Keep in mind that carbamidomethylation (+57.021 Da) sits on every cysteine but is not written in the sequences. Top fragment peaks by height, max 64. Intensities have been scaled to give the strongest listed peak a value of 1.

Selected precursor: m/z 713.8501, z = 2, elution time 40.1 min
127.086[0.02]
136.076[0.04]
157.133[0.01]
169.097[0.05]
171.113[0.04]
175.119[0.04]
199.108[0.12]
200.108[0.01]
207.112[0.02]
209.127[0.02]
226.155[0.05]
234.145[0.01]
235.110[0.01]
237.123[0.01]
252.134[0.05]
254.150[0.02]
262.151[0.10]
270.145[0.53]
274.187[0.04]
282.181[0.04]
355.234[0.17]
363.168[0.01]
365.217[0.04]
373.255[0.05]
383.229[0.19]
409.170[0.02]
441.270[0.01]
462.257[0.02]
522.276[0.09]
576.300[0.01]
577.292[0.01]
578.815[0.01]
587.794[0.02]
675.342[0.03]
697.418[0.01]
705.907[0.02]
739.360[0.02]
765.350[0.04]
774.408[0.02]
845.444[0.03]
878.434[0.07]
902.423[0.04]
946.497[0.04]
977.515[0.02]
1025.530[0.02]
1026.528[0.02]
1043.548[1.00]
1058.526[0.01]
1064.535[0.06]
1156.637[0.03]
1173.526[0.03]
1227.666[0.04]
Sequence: [+26.0157]-QVDGVYYNLDSK - 40%
Interpreted peaks: y2+ 234.15; y4+ 462.26; y5+ 576.30; y6+ 739.36; y7+ 902.42; y9+ 1058.53; y10+ 1173.53; b2+ 254.15; b2-NH3+ 237.12; b4-NH3+ 409.17; a1+ 127.09; a2+ 226.16; immonium Y 136.08

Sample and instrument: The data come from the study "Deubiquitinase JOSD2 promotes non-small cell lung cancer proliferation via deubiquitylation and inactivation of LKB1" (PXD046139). Sample from Homo sapiens. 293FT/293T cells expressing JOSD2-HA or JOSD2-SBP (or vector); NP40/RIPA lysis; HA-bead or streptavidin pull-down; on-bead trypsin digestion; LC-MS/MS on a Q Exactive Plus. Sample conditions: material: cell lysate affinity pull-down. The protease used was trypsin. Fragmentation by HCD; spectra measured on Q Exactive Plus.